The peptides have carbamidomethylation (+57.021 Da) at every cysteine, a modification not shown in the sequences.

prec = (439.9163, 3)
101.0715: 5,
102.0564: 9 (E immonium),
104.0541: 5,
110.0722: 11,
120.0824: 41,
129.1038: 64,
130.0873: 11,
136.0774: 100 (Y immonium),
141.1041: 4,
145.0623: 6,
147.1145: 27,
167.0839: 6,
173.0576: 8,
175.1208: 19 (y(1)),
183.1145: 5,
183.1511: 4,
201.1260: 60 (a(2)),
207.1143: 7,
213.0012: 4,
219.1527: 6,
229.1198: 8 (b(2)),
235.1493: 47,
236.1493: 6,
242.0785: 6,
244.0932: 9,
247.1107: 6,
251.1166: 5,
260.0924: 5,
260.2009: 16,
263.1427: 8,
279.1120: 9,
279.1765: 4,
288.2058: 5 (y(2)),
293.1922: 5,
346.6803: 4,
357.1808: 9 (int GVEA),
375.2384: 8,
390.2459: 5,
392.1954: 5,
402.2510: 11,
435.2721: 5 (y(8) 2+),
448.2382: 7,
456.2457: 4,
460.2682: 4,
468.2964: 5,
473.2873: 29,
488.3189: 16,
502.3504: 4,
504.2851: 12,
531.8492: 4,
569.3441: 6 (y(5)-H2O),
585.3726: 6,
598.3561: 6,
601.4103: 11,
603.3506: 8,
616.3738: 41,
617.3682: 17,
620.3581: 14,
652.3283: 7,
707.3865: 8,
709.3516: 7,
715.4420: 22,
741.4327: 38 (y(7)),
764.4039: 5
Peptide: DLGYKPGVEAIR
Estimated confidence: 50%
Could also be: none
Precursor neutral mass: 1316.727 Da

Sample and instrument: The sample is from Homo sapiens. Sample details: strain: HK-2; material: cells; treatment: sodium oxalate. The peptides come from proteins digested with trypsin. Instrument = Q Exactive; fragmentation = HCD.